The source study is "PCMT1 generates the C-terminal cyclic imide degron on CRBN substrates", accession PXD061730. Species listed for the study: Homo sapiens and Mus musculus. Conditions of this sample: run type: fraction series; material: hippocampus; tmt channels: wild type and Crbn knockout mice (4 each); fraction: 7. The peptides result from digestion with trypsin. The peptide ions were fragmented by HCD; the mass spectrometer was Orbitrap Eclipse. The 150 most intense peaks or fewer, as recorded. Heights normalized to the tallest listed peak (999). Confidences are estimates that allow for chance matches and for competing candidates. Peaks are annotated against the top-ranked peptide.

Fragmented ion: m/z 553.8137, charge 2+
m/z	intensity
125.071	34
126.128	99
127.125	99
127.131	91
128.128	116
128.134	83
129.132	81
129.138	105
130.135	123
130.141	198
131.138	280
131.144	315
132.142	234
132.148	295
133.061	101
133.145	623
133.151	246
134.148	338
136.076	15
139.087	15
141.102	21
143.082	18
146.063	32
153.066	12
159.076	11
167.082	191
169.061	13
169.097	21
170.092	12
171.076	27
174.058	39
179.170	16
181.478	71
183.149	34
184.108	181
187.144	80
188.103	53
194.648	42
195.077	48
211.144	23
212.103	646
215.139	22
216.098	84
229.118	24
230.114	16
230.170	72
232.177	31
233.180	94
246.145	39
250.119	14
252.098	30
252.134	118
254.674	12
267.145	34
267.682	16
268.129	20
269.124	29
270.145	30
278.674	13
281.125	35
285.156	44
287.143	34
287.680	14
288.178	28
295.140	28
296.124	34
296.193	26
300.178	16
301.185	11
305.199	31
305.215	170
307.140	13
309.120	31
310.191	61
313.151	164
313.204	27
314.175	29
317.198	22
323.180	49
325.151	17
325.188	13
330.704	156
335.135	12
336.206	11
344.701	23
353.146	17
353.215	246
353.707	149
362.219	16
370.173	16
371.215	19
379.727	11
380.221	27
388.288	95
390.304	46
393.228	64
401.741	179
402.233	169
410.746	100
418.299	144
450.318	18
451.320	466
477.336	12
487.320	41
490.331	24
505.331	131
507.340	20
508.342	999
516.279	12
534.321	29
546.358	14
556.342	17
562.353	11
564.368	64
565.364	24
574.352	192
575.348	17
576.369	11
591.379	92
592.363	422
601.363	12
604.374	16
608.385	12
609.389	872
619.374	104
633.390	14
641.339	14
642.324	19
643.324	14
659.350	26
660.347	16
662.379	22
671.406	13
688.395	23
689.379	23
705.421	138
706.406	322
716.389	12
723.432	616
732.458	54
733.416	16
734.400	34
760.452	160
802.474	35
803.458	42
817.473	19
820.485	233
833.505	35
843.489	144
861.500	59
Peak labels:
126.128  reporter
127.125  reporter
127.131  reporter
128.128  reporter
128.134  reporter
129.132  reporter
129.138  reporter
130.135  reporter
130.141  reporter
131.138  reporter
131.144  reporter
132.142  reporter
132.148  reporter
133.145  reporter
133.151  reporter
134.148  reporter
146.063  a1
159.076  int(TG)
174.058  b1
183.149  int(LP-CO)
184.108  int(PN-CO)
188.103  int(NT-CO)
211.144  int(LP)
212.103  int(PN)
216.098  int(NT)
287.143  b2
295.140  int(PNT-H2O)
305.215  cleaved tag
313.151  int(PNT)
325.188  int(LPN)
353.215  y4-H2O++
353.707  y4-NH3++
362.219  y4++
370.173  int(PNTG)
401.741  y5-H2O++
402.233  y5-NH3++
410.746  y5++
451.320  y1
490.331  y2-H2O
508.342  y2
591.379  y3-H2O
592.363  y3-NH3
609.389  y3
705.421  y4-H2O
706.406  y4-NH3
723.432  y4
802.474  y5-H2O
803.458  y5-NH3
820.485  y5
Best hit: (ac)-MLPNTGK(tmtpro) - 0.99
Mods: acetylation on the N-terminus and a TMTpro tag on K7 | Calculated monoisotopic mass: 1105.6126 Da | Cleavages seen: 6 of 6 | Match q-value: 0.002 | Neutral mass: 1105.613 Da | Order not fixed by the main ion series: none